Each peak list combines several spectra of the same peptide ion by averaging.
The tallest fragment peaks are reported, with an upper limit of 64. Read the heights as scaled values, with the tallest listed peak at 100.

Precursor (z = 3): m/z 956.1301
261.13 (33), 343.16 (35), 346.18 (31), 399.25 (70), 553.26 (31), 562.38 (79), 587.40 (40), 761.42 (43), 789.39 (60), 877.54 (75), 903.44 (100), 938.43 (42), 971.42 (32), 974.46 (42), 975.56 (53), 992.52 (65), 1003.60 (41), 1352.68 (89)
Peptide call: NPGDEPIFTSTLELDMNDVEASL[Label:13C(6)]AGPK
Match probability: 0.60
Matched peaks: 877.54 y9, 971.42 b9, 992.52 y10, 1352.68 y13

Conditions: The sample material stems from Escherichia coli. The fragmentation method was HCD. Fragment tolerance: 0.5 m/z.